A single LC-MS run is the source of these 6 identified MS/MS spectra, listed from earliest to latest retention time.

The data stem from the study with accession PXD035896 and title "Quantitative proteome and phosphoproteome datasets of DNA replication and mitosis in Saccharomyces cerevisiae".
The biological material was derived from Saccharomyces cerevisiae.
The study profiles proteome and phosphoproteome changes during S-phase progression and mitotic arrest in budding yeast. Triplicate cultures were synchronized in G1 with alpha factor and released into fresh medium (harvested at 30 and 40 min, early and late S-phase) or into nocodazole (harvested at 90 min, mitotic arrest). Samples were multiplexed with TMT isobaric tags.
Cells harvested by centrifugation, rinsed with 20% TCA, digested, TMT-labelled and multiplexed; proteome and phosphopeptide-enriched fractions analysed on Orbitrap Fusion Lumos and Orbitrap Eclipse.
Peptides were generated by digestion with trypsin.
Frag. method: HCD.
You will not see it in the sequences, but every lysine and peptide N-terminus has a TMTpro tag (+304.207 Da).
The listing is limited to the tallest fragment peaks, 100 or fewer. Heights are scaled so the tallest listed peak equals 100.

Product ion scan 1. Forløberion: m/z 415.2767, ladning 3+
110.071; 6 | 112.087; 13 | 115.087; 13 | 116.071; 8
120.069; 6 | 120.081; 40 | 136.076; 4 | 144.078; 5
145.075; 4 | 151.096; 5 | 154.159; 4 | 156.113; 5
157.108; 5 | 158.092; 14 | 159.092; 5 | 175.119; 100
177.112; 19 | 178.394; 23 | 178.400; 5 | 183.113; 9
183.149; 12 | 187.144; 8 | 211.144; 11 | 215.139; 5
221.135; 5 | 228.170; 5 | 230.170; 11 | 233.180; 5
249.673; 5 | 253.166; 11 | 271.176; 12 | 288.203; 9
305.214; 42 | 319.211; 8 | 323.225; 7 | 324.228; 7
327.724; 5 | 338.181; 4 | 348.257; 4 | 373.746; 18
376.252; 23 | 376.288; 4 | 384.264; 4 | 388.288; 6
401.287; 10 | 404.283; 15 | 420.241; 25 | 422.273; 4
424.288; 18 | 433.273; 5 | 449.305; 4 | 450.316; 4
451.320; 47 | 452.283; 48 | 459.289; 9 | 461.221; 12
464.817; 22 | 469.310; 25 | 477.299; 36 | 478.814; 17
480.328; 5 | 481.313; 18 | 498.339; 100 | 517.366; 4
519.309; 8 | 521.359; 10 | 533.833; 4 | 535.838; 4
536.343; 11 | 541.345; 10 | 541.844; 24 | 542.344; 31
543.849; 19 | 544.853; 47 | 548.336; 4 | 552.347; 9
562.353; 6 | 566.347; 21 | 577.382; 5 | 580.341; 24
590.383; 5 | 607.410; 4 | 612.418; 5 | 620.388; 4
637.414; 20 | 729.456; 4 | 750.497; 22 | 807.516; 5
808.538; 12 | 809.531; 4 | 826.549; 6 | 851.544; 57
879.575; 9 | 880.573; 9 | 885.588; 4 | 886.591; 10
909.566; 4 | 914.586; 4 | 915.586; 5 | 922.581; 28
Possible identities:
* ATLRPLLR	very strong
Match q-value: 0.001 | Source protein: Heat shock protein 60, mitochondrial (HSP60, P19882)
Fragment assignments: 112.087 (imm. R-17), 157.108 (y1-18), 158.092 (y1-17), 175.119 (y1), 249.673 (y4^2), 271.176 (y2-17), 288.203 (y2), 305.214 (cleaved tag), 319.211 (y5-17^2), 324.228 (int. PLL), 327.724 (y5^2), 348.257 (a1), 373.746 (b4^2), 376.252 (b1), 384.264 (y6^2), 401.287 (y3), 422.273 (b5^2), 449.305 (a2), 459.289 (b2-18), 477.299 (b2), 478.814 (b6^2), 480.328 (y4-18), 481.313 (y4-17), 498.339 (y4), 590.383 (b3), 637.414 (y5-17), 729.456 (b4-17), 750.497 (y6-17), 851.544 (y7-17)

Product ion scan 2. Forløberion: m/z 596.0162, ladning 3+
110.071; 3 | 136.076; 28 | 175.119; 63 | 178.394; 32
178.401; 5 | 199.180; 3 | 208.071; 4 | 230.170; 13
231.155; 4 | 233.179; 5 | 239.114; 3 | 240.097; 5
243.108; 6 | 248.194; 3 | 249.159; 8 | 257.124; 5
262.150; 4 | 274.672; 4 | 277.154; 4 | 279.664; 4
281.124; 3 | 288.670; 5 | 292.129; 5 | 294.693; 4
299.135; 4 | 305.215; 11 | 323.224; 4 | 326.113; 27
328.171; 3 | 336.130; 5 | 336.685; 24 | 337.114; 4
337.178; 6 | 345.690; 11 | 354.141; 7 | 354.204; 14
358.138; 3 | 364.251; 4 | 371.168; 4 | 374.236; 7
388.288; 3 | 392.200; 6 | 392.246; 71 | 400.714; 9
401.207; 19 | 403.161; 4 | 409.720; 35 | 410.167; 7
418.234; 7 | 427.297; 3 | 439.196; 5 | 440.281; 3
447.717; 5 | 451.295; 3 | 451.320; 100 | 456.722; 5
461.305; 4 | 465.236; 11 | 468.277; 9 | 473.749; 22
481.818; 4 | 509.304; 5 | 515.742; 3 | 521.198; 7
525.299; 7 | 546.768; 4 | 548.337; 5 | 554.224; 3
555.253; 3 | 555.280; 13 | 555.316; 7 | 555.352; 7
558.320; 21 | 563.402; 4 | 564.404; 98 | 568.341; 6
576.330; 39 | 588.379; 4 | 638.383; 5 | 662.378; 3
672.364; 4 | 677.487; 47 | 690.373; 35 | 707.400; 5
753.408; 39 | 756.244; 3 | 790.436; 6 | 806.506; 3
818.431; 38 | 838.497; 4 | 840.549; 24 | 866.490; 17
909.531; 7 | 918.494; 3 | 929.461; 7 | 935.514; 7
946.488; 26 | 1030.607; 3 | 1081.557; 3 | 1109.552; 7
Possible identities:
* SPSNQQYLLK	very strong
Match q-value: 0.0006 | Source protein: Protein VHS2 (VHS2, P40463)
Fragment assignments: 136.076 (imm. Y), 243.108 (int. NQ), 249.159 (int. YL-28), 257.124 (int. QQ), 277.154 (int. YL), 281.124 (int. PSN-18), 292.129 (int. QY), 299.135 (int. PSN), 305.215 (cleaved tag), 364.251 (a1), 371.168 (int. NQQ), 392.246 (b1), 451.320 (y1), 461.305 (a2), 548.337 (a3), 555.253 (int. PSNQQ), 558.320 (b3-18), 564.404 (y2), 576.330 (b3), 662.378 (a4), 672.364 (b4-18), 677.487 (y3), 690.373 (b4), 790.436 (a5), 818.431 (b5), 840.549 (y4), 918.494 (a6), 929.461 (b6-17), 946.488 (b6), 1081.557 (a7), 1109.552 (b7)

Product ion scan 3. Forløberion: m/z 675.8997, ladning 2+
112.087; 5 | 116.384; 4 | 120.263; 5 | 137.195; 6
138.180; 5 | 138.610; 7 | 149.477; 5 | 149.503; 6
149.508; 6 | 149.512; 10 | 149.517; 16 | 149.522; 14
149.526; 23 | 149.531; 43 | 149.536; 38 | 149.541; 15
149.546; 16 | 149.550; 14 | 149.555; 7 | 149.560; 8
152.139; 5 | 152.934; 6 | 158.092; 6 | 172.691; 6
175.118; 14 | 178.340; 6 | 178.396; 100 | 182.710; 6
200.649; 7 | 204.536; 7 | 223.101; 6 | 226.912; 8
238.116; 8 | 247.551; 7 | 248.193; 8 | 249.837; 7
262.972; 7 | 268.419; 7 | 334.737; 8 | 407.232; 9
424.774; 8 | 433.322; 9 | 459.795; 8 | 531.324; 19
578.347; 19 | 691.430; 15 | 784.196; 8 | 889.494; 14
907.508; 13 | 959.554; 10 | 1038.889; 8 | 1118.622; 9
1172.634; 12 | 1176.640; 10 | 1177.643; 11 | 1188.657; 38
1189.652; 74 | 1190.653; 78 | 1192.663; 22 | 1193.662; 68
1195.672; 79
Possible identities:
* SSVLESIVGR	strong
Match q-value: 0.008 | Source protein: Dynamin-like GTPase MGM1, mitochondrial (MGM1, P32266)
Fragment assignments: 112.087 (imm. R-17), 158.092 (y1-17), 175.118 (y1), 531.324 (y5), 578.347 (b3), 691.430 (b4), 889.494 (b6-18), 907.508 (b6), 959.554 (y9)

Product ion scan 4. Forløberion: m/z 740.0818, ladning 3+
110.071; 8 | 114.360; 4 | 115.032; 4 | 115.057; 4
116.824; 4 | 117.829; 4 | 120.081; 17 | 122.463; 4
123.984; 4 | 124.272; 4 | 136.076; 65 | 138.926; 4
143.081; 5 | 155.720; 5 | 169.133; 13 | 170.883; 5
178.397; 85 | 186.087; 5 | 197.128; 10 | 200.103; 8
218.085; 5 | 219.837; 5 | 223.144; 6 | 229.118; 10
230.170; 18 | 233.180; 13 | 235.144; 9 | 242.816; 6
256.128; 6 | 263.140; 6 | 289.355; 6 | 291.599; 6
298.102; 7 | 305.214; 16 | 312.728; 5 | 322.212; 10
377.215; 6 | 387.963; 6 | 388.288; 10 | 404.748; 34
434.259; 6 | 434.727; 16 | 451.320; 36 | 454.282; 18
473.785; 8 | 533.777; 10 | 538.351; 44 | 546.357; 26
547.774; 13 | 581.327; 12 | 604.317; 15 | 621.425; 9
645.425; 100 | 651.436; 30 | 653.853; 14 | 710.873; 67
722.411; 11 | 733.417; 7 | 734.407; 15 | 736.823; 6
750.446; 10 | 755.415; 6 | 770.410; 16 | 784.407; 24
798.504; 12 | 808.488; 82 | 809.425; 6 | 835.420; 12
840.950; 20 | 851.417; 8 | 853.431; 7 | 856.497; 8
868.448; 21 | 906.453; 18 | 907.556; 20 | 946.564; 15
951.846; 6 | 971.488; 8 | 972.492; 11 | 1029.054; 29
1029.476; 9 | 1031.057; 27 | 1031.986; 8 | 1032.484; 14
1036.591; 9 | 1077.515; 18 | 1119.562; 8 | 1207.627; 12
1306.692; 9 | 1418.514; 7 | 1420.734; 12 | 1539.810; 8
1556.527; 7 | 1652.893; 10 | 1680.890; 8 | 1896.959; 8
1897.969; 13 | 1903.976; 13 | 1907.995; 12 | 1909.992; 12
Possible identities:
* YERDPELVNFLSK	very strong
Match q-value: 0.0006 | Source protein: F-actin capping regulator BSP1 (BSP1, Q06604)
Fragment assignments: 120.081 (imm. F), 136.076 (imm. Y), 305.214 (cleaved tag), 377.215 (b3^2), 434.727 (b4^2), 451.320 (y1), 538.351 (y2), 547.774 (b6^2), 604.317 (b7^2), 651.436 (y3), 653.853 (b8^2), 710.873 (b9^2), 733.417 (y10^2), 734.407 (precursor-17^3), 784.407 (b10^2), 798.504 (y4), 840.950 (b11^2), 851.417 (b4-17), 868.448 (b4), 1077.515 (b6-17), 1207.627 (b7), 1306.692 (b8), 1420.734 (b9), 1652.893 (a11), 1680.890 (b11)

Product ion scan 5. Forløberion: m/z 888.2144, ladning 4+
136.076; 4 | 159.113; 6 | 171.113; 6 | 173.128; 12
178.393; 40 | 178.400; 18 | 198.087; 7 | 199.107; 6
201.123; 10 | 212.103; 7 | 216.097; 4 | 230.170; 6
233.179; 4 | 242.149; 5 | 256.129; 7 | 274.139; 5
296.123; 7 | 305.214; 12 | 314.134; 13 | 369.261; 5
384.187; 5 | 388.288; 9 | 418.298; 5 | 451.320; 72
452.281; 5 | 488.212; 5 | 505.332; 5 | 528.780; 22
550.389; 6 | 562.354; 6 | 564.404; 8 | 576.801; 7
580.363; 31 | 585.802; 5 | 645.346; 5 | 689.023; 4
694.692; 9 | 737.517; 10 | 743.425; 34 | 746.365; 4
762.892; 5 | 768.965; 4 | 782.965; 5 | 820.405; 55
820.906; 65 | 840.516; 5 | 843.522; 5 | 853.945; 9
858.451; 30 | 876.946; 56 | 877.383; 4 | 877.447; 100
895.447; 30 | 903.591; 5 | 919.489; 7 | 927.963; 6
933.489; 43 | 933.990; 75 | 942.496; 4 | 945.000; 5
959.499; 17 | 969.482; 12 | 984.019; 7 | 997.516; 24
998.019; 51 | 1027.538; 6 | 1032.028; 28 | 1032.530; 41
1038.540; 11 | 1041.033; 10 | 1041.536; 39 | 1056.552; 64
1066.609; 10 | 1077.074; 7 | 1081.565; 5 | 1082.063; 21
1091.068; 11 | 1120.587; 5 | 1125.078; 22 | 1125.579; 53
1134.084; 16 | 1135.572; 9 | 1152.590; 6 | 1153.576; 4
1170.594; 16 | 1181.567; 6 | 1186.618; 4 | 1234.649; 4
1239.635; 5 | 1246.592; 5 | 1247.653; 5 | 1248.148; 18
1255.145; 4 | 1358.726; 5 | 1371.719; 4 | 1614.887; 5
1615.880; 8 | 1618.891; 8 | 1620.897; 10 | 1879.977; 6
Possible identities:
* FQAEDTRPQFDLLQSVSINPTDYEK	very strong
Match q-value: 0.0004 | Source protein: Meiotic sister-chromatid recombination protein 6, mitochondrial (MSC6, Q08818)
Fragment assignments: 136.076 (imm. Y), 171.113 (int. PT-28), 173.128 (int. SI-28), 198.087 (int. QS-18), 199.107 (int. PT), 201.123 (int. SI), 212.103 (int. NP), 216.097 (int. QS), 242.149 (int. LQ), 256.129 (int. SVS-18), 274.139 (int. SVS), 296.123 (int. PTD-18), 305.214 (cleaved tag), 314.134 (int. PTD), 451.320 (y1), 452.281 (b1), 488.212 (int. PQFD), 528.780 (y6^2), 562.354 (y2-18), 576.801 (b7^2), 580.363 (y2), 585.802 (y7^2), 743.425 (y3), 762.892 (b10^2), 820.405 (b11^2), 820.906 (b11^2+i), 858.451 (y4), 876.946 (b12^2), 877.447 (b12^2+i), 895.447 (b5), 933.489 (b13^2), 933.990 (b13^2+i), 959.499 (y5), 997.516 (b14^2), 998.019 (b14^2+i), 1032.028 (b15-18^2), 1032.530 (b15-17^2), 1038.540 (y6-18), 1041.033 (b15^2), 1056.552 (y6), 1081.565 (b16-18^2), 1082.063 (b16-17^2), 1125.078 (b17-18^2), 1125.579 (b17-17^2), 1134.084 (b17^2), 1135.572 (b7-17), 1152.590 (b7), 1153.576 (y7-17), 1170.594 (y7), 1247.653 (b19^2)

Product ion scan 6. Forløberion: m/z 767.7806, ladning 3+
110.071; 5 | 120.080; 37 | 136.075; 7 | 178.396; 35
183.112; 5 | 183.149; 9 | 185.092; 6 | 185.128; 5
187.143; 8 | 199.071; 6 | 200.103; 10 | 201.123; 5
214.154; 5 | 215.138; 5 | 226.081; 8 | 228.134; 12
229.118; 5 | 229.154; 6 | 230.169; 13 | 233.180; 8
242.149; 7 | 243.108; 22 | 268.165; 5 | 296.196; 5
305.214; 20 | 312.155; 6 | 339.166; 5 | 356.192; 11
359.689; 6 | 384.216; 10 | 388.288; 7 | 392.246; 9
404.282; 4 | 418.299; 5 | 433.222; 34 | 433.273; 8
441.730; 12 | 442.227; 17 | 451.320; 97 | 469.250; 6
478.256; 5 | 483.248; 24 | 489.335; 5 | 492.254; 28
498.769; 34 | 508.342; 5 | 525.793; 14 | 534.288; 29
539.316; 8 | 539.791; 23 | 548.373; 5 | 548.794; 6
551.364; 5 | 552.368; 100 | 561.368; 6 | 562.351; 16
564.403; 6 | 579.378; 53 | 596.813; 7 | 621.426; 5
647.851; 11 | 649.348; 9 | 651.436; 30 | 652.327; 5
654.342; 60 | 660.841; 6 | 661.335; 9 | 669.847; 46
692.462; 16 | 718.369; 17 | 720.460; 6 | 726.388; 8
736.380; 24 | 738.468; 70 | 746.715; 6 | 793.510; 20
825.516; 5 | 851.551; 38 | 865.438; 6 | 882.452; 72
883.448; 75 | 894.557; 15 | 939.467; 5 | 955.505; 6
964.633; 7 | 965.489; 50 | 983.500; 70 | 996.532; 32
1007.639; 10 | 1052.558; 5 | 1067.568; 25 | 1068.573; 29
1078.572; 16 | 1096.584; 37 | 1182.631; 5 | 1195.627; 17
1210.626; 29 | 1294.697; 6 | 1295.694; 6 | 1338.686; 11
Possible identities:
* QSESFLAQVLTTIQK	very strong
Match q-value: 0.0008 | Source protein: Myosin-2 (MYO2, P19524)
Fragment assignments: 120.080 (imm. F), 305.214 (cleaved tag), 433.273 (b1), 451.320 (y1), 561.368 (y2-18), 562.351 (y2-17), 579.378 (y2), 649.348 (b3), 692.462 (y3), 718.369 (b4-18), 736.380 (b4), 793.510 (y4), 865.438 (b5-18), 883.448 (b5), 894.557 (y5), 996.532 (b6), 1007.639 (y6), 1067.568 (b7), 1068.573 (b7+i), 1195.627 (b8), 1294.697 (b9), 1295.694 (b9+i)